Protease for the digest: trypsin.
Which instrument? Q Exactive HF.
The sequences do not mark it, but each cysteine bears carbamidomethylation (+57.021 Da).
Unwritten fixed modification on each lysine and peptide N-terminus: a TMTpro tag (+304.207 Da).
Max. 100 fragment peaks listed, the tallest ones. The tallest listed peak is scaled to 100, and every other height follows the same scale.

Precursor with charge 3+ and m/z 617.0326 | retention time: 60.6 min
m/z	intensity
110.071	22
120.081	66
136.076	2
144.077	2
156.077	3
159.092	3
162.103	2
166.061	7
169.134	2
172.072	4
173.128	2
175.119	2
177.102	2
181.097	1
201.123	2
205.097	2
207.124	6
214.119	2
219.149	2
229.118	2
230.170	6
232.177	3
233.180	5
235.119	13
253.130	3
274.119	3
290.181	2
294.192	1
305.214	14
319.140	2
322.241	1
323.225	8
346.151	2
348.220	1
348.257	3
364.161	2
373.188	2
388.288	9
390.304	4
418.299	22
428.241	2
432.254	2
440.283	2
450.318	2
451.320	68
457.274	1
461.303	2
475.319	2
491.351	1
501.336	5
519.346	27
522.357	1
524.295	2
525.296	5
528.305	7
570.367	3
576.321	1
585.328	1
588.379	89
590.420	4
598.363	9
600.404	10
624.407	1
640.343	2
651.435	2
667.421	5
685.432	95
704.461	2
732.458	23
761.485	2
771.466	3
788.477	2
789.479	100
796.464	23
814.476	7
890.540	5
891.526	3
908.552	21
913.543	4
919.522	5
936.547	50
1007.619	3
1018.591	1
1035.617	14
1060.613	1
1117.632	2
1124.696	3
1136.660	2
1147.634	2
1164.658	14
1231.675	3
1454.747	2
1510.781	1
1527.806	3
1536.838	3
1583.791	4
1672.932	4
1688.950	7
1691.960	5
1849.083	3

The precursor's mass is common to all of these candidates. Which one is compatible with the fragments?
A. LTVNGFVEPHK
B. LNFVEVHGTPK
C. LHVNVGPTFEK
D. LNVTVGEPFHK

The answer is A.

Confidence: near certain
Fragment assignments: {"y(1)": 451.320, "y(2)": 588.379, "y(3)": 685.432, "y(4)": 814.476, "y(5)": 913.543, "y(5)++": 457.274, "y(6)": 1060.613, "y(7)": 1117.632, "y(8)": 1231.675, "b(1)": 418.299, "b(2)": 519.346, "b(4)": 732.458, "b(5)": 789.479, "b(6)": 936.547, "b(7)": 1035.617, "b(8)": 1164.658, "y(2)-H2O": 570.367, "y(3)-H2O": 667.421, "y(4)-H2O": 796.464, "b(2)-H2O": 501.336, "b(3)-H2O": 600.404, "b(5)-H2O": 771.466, "b(6)-NH3": 919.522, "b(7)-NH3": 1018.591, "b(8)-NH3": 1147.634, "a(1)": 390.304, "a(2)": 491.351, "a(3)": 590.420, "a(4)": 704.461, "a(5)": 761.485, "a(6)": 908.552, "a(7)": 1007.619, "a(8)": 1136.660, "precursor": 1849.083, "int NG-CO": 144.077, "int NG": 172.072, "int TV-CO": 173.128, "int GF-CO": 177.102, "int TV": 201.123, "int GF": 205.097, "int PH-CO": 207.124, "int VN": 214.119, "int VE": 229.118, "int PH": 235.119, "int NGF": 319.140, "int EPH-H2O": 346.151, "int EPH": 364.161, "immonium H": 110.071, "immonium F": 120.081, "tag ion": 305.214}